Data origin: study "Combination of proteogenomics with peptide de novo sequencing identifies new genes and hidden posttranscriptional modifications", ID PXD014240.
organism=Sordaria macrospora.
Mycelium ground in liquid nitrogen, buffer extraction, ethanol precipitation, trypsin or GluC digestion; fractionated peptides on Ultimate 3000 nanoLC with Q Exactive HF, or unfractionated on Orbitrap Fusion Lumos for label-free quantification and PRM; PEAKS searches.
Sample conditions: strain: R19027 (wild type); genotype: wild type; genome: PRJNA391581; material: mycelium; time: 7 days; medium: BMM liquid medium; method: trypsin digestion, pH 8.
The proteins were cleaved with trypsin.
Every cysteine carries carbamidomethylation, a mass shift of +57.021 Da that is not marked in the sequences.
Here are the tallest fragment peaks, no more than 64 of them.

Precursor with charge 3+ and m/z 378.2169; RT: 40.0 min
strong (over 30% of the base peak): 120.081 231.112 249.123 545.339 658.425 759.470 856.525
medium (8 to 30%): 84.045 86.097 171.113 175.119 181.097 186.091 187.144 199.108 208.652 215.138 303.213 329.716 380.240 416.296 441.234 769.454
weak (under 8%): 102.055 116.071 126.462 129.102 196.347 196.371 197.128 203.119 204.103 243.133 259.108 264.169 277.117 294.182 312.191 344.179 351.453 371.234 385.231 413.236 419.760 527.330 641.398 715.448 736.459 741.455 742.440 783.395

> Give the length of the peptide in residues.
Length: 9 residues.

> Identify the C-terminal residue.
Arginine, R.

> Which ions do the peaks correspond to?
y1 +R = 175.119, y2 +K = 303.213, y3 +I = 416.296, y3^2+ = 208.652, y4 +E = 545.339, y5 +L = 658.425, y5^2+ = 329.716, y6 +T = 759.470, y6^2+ = 380.240, y7 +P = 856.525, b2 +EF = 277.117, y4-H2O = 527.330, y4-H2O^2+ = 264.169, y5-NH3 = 641.398, y6-H2O = 741.455, y6-NH3 = 742.440, y6-H2O^2+ = 371.234, y7-H2O^2+ = 419.760, b2-H2O = 259.108, a1 = 102.055, a2 = 249.123, int(PT-CO) = 171.113, int(PT-H2O) = 181.097, int(TL-CO) = 187.144, int(TL-H2O) = 197.128, int(PT) = 199.108, int(TL) = 215.138, int(LE) = 243.133, int(PTL-H2O) = 294.182, int(PTL) = 312.191, int(TLE) = 344.179, int(PTLE) = 441.234, imm E-H2O = 84.045, imm L/I = 86.097, imm F = 120.081

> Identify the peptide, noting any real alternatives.
  EFPTLEIKR - 99%

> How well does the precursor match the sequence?
Computed m/z 378.2169, giving +0.1 ppm error.

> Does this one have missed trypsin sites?
1 skipped, after K8.